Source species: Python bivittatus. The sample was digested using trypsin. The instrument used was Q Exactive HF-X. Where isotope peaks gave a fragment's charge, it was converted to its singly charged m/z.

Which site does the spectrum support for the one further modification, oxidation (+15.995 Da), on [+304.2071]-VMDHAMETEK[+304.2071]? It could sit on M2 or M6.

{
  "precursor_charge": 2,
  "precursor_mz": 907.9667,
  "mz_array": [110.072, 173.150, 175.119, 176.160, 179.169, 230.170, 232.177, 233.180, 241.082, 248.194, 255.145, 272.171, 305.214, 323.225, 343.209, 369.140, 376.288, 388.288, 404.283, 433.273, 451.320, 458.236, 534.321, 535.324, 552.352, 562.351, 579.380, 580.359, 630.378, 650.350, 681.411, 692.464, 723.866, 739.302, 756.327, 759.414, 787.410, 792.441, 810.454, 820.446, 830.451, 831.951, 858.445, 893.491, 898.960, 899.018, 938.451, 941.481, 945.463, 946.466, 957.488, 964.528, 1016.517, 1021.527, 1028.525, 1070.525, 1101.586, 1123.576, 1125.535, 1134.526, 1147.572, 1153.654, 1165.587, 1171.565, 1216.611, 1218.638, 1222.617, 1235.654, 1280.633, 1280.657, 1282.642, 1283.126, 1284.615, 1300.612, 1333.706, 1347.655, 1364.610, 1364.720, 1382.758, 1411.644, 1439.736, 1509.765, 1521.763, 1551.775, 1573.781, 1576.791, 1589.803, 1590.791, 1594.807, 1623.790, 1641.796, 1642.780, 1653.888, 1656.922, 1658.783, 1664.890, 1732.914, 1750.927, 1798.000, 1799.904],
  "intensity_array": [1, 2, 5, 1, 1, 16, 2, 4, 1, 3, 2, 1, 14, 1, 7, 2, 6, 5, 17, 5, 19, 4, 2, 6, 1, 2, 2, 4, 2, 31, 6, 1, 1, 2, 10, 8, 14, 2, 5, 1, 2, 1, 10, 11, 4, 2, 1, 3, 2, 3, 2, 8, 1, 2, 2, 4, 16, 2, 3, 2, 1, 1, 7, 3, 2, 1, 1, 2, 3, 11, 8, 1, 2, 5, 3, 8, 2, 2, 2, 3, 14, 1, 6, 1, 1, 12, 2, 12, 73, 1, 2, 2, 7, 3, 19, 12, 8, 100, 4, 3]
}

There is a fit between b3 at 650.350, b4 at 787.410 and b5 at 858.445 and M6, and none between b3 at 650.350, b4 at 787.410 and b5 at 858.445 and M2. The modification is placed on M6, which gives [+304.2071]-VMDHAM[+15.9949]ETEK[+304.2071].

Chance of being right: 99%
Peaks accounted for:
b3: 650.350
y1: 451.320
b1: 404.283
y7-CH4SO: 1101.586
intact tag: 305.214
b4: 787.410
y5-CH4SO: 893.491
b5: 858.445
a4: 759.414
y6-CH4SO: 964.528
y9-CH4SO: 1347.655
y7: 1165.587
y3: 681.411
a1: 376.288
b2: 535.324
b9-CH4SO: 1300.612
y4: 810.454
b7-CH4SO: 1070.525
y2: 580.359
precursor-H2O++: 898.960
y9: 1411.644
b6-CH4SO: 941.481
y6: 1028.525
y8-CH4SO: 1216.611
y5: 957.488
a5: 830.451
b9: 1364.610
y4-H2O: 792.441
y2-H2O: 562.351
b7: 1134.526
immonium H: 110.072
y7-H2O: 1147.572